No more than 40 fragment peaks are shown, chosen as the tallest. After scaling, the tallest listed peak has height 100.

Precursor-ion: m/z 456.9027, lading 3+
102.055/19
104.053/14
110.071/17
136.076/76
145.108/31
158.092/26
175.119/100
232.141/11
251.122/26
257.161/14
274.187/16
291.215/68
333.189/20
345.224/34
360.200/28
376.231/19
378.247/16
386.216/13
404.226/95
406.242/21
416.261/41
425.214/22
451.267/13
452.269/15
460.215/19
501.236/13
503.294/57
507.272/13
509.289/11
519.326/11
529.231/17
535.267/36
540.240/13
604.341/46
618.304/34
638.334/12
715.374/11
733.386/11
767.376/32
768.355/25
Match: [+144.1021]-STAMTETSAAVR
Probability correct: 0.99
Alternatives: none close
Modifications: an iTRAQ 4-plex tag on the N-terminus
Molecular formula: C52[13C]3H97N16[15N]O21S
Calculated mass: 1367.6837 Da
Bonds covered: 11 of 11
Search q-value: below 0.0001
Peak assignments:
Imm-E 102.055
Imm-M 104.053
whole tag 145.108
y1-NH3 158.092
y1 175.119
b1 232.141
y2-NH3 257.161
y2 274.187
b2 333.189
y3 345.224
a3 376.231
b3-H2O 386.216
b3 404.226
y4 416.261
y5 503.294
a4 507.272
b4 535.267
y6 604.341
b5-H2O 618.304
y7-H2O 715.374
y7 733.386

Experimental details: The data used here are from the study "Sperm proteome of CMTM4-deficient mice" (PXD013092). Source species: Mus musculus. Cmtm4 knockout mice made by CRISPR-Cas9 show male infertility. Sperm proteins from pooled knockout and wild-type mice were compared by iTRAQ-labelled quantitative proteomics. Sample conditions: material: sperm; itraq mix: Cmtm4 knockout and wild type. Peptides were produced with trypsin as the protease. Run on Q Exactive.